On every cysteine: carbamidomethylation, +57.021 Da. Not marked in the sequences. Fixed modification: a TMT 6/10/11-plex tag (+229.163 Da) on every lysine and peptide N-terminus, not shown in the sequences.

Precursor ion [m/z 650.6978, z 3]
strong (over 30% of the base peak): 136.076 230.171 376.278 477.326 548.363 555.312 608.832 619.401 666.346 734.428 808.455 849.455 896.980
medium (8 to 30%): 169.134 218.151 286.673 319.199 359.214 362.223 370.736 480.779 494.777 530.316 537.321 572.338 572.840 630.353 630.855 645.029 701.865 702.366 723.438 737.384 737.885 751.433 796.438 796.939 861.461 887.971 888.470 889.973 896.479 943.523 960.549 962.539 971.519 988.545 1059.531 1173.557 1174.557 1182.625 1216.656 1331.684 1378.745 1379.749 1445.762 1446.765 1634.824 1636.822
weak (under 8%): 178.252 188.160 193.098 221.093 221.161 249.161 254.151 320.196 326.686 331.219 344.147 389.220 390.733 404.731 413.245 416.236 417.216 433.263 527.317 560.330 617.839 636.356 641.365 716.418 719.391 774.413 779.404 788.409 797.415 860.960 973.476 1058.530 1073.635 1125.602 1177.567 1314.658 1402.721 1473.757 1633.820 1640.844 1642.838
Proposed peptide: EGRPVGYIDDAATK
ID confidence: 0.99
Other possibilities: none in contention
PTMs: only the fixed ones | Monoisotopic mass: 1949.0624 Da | Precursor error: +4.7 ppm | Intensity explained: 66% | From protein: Polysaccharide biosynthesis protein CapD (Dhaf_4505, B8FWK8) | Residues: 160-173 | Observed mass: 1949.072 Da | Order not shown by the fragments: P4-V5
Peak assignments:
ion	m/z
b10^2+	666.35
y4	619.40
intact tag	230.17
b9^2+	608.83
b6-NH3	808.46
y2	477.33
y5	734.43
b3-NH3	555.31
y1	376.28
y3	548.36
y6	849.46
imm. Y	136.08
b7-NH3	971.52
b10	1331.68
b11^2+ isotope	702.37
b11^2+	701.87
b5-NH3	751.43
b1	359.21
y13^2+ isotope	796.94
b12^2+ isotope	737.89
y7	962.54
b12^2+	737.38
b9	1216.66
b7^2+	494.78
a12 isotope	1446.77
a12	1445.76
y13^2+	796.44
b3	572.34
y9	1182.63
b3^2+	286.67
y11 isotope	1379.75
a7	960.55
y11	1378.75
b7	988.55
GY-CO internal	193.10
a1	331.22
b6-NH3^2+	404.73
b6^2+	413.25
b10-NH3	1314.66
b4-NH3^2+	326.69
b12	1473.76
PVG internal	254.15
y8	1125.60
b11	1402.72
IDD internal	344.15
PVGY internal	417.22
b2	416.24
y5-H2O	716.42
GY internal	221.09

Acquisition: Sample from Desulfitobacterium hafniense DCB-2. Recorded for this sample: strain: DCB-2; material: cells; extract: OFF-Gel peptide fraction; fraction: 02. Protein digestion was performed with trypsin. Instrument: Orbitrap Fusion Lumos (fragmentation by HCD).